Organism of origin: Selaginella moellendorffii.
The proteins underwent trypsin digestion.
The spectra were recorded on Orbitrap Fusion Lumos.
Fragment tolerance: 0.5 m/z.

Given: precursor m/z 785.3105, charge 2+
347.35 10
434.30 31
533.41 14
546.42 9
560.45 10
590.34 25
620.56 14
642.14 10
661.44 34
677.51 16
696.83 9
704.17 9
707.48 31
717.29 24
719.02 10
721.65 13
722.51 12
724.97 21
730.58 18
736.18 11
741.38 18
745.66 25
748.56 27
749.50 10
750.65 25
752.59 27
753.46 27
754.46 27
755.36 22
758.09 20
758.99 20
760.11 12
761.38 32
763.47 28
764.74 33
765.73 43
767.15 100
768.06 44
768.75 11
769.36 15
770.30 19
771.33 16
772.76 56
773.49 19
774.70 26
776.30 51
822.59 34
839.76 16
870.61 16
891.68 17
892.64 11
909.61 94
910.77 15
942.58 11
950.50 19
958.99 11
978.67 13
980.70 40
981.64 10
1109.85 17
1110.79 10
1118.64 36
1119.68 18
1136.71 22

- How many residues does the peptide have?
  A total of 15 residues.

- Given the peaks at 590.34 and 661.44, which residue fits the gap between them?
  The two peaks differ by 71.10; this matches alanine (A), residue mass 71.04.

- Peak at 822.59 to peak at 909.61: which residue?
  It works out to 87.02, which fits serine (S) (residue mass 87.03).

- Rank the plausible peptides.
  DTDEEASDSSVSDGR, probability 99%

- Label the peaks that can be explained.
    347.35 y3
  434.30 y4
  533.41 y5
  590.34 b5
  620.56 y6
  661.44 b6
  677.51 y13++
  707.48 y7
  748.56 b7
  749.50 b7 isotope
  776.30 precursor-H2O++
  822.59 y8
  909.61 y9
  910.77 y9 isotope
  950.50 b9
  980.70 y10
  981.64 y10 isotope
  1118.64 b11-H2O
  1119.68 b11-H2O isotope
  1136.71 b11

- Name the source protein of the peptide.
  Peroxin/Ferlin domain-containing protein (SELMODRAFT_447723, D8T1T1), residues 3953 to 3967; the same sequence is also encoded elsewhere (other genes: 1).